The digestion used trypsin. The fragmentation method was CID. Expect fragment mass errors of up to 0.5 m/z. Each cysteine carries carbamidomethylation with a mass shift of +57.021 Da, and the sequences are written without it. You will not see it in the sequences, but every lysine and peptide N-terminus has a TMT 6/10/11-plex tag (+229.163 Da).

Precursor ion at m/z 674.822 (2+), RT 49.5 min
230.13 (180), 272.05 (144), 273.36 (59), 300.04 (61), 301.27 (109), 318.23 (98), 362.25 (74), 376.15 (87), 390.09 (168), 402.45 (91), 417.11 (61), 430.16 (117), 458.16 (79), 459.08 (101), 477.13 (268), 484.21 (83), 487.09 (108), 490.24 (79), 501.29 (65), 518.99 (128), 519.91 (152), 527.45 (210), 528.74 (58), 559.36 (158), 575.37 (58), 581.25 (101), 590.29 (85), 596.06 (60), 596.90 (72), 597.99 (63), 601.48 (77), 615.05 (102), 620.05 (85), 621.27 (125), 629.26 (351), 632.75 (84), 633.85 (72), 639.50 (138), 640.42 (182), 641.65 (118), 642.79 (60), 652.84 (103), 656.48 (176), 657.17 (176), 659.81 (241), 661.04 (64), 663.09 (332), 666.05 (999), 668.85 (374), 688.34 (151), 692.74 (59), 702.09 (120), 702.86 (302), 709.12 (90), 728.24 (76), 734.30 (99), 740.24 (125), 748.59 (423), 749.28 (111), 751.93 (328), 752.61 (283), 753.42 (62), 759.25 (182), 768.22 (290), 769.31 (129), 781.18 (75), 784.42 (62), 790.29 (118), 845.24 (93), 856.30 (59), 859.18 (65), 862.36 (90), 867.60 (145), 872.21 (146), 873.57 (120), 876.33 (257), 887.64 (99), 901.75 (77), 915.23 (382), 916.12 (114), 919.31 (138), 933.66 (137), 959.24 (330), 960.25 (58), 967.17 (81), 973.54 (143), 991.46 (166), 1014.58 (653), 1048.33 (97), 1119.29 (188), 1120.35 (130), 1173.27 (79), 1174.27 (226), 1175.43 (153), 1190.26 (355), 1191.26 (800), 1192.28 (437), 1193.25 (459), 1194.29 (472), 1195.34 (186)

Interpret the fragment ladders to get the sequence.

The neutral mass is 1347.629 Da for the 2+ precursor at m/z 674.822.

For the y series, read from the C-terminus and start from water plus a proton (19.018):
y ion 581.25: +562.23 = a gap that this step does not resolve
y ion 709.12: +127.87 = Q
y ion 872.21: +163.09 = Y
y ion 959.24: +87.03 = S
Interval from the last y ion to the full peptide (MH+): 389.40 = C(+57.02) with the terminal +229.16

b series | from N-terminus | start H+ (1.007):
b1 390.09: +389.08 = C(+57.02) with the terminal +229.16
b2 477.13: +87.04 = S
b4 768.22: +291.09 = perhaps C(+57.02) + M, or Q + Y (order unknown)
b5 915.23: +147.01 = F
b6 1014.58: +99.35 = V
b7 1174.27: +159.69 = C(+57.02)
Mass difference, last b ion to MH+ minus H2O: 156.36 = R

The matched peptide is CSYQFVCR, calculated mass 1347.627 Da.

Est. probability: 0.99
What each peak is:
* 362.25 = a1
* 390.09 = b1
* 417.11 = y3-NH3
* 459.08 = b2-H2O
* 477.13 = b2
* 581.25 = y4
* 666.05 = precursor-H2O++
* 709.12 = y5
* 768.22 = b4
* 769.31 = b4 iso1
* 872.21 = y6
* 915.23 = b5
* 916.12 = b5 iso1
* 959.24 = y7
* 960.25 = y7 iso1
* 1014.58 = b6
* 1174.27 = b7
* 1175.43 = b7 iso1